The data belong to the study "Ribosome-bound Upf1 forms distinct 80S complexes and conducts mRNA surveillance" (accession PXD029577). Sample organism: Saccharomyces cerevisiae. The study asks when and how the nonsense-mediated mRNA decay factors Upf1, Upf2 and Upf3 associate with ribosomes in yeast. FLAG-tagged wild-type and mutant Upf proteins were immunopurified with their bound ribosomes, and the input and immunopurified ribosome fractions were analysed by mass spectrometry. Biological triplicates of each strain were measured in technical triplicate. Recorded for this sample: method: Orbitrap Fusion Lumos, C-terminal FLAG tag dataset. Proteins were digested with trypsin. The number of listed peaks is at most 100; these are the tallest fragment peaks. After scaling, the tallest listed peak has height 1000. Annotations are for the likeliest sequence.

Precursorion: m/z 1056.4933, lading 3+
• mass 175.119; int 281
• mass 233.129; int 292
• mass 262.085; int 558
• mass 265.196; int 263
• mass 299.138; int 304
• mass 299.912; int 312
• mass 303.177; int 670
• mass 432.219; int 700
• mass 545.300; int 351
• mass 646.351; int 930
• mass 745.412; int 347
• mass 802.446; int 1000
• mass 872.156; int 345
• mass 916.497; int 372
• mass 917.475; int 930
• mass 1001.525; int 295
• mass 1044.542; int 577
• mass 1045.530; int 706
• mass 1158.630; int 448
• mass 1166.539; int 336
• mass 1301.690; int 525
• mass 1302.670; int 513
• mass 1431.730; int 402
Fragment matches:
| m/z | ion |
|---|---|
| 175.119 | y1 |
| 303.177 | y2 |
| 432.219 | y3 |
| 545.300 | y4 |
| 646.351 | y5 |
| 802.446 | y7 |
| 1044.542 | y9 |
| 1301.690 | y12 |
| 262.085 | b2 |
First choice: M[Oxidation]NPYLSEFPSNMFYEGSLQNGVTIEQR
Reliability: 85%
Next best: MNPYLSEFPSNM[Oxidation]FYEGSLQNGVTIEQR, probability 5%
Molecular formula: C139H207N35O46S2 | Error: +6.5 ppm | Cleavages seen: 9 of 26 | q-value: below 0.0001 | Precursor neutral mass: 3166.458 Da | Residues whose order the peaks leave open: M1-N2, P3-E15, G16-L18, Q19-N20, G21-V22